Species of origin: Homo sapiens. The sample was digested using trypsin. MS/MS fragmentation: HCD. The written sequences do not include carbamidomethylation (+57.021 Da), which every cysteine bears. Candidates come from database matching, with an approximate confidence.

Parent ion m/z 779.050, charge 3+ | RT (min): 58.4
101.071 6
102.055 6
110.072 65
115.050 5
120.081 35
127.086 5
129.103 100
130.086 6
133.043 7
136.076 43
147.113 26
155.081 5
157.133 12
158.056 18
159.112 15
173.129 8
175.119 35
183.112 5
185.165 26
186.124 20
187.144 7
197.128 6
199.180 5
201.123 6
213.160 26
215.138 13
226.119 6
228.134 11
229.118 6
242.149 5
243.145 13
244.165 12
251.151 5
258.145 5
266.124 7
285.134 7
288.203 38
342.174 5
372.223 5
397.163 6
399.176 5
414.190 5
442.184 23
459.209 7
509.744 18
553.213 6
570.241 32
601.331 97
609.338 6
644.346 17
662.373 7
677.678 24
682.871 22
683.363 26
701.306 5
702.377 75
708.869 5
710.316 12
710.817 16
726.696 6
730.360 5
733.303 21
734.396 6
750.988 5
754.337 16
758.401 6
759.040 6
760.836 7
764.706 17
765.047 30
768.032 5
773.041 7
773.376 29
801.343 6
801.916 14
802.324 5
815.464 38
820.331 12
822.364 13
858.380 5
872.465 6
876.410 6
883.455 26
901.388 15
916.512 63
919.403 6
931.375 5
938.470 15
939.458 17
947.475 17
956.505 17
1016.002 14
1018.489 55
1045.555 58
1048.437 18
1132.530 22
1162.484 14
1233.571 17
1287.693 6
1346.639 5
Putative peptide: [Carbamyl]-NFHQYSVEGGKETLTPSELR
Confidence in the match: 0.99
Mods: carbamylation on the N-terminus; Elemental formula: C101H155N29O35; Calculated monoisotopic mass: 2334.1240 Da; Matched intensity: 62%; Precursor neutral mass: 2334.128 Da; Order not shown by the fragments: P16-E18
Matched peaks: immonium Q at 101.07, immonium E at 102.06, immonium H at 110.07, internal GG at 115.05, immonium F at 120.08, immonium Y at 136.08, b1 at 158.06, y1 at 175.12, internal GK at 186.12, internal TL-CO at 187.14, internal TL-H2O at 197.13, internal VE-CO at 201.12, internal TL at 215.14, internal VE at 229.12, internal GGK at 243.15, internal KE at 258.15, internal HQ at 266.12, internal FH at 285.13, y2 at 288.20, a3 at 414.19, b3 at 442.18, b4-NH3 at 553.21, b4 at 570.24, y5 at 601.33, y12(2+) at 644.35, y18(3+) at 677.68, b12-H2O(2+) at 701.31, y6 at 702.38, y13(2+) at 708.87, b12(2+) at 710.32, b12(2+) 13C at 710.82, y19(3+) at 726.70, b5 at 733.30, y14(2+) at 758.40, b13(2+) at 760.84, parent-H2O(3+) at 773.04, parent-NH3(3+) at 773.38, y15(2+) at 801.92, b6-H2O at 802.32, y7 at 815.46, b6 at 820.33, y16(2+) at 883.46, b7-H2O at 901.39, y8 at 916.51, b7 at 919.40, y17-H2O(2+) at 938.47, y17(2+) at 947.48, y18(2+) at 1016.00, y9 at 1045.56, b8 at 1048.44, b10 at 1162.48, y12 at 1287.69